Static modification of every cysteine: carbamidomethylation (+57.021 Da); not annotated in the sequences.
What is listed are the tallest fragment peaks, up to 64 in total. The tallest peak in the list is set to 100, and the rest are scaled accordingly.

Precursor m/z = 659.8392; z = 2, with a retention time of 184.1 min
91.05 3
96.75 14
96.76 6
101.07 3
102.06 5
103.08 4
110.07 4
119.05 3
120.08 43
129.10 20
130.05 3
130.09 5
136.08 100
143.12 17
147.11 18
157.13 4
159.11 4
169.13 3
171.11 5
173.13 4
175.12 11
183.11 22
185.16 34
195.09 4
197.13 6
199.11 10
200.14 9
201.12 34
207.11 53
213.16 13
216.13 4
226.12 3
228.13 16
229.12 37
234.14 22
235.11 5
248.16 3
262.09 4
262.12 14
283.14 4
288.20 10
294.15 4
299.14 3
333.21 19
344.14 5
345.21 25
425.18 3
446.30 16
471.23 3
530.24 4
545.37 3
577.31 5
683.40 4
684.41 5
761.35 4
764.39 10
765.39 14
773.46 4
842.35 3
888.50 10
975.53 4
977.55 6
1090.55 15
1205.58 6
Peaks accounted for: 129.10 -> y1-H2O, 130.09 -> y1-NH3, 147.11 -> y1, 201.12 -> a2, 216.13 -> y2-H2O, 229.12 -> b2, 234.14 -> y2, 333.21 -> y3, 344.14 -> b3, 446.30 -> y4, 545.37 -> y5, 773.46 -> y7, 888.50 -> y8, 975.53 -> y9, 1090.55 -> y10, 1205.58 -> y11
Shortlist: {"LDDSDDLVIVSK": "confident"}
Modifications: none
Calculated mass: 1317.6664 Da
Matched intensity: 29%
Bond coverage: 10 of 11
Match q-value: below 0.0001
From protein: F-actin-capping protein subunit alpha (TRIADDRAFT_23547, B3RV08)
Order not shown by the fragments: D6-L7

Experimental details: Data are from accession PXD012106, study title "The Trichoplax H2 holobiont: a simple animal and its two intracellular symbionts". Species sampled: Trichoplax sp. H2. The sample: material: whole animals. Protein cleavage by trypsin. For these measurements the instrument was Q Exactive and fragmentation was done by HCD.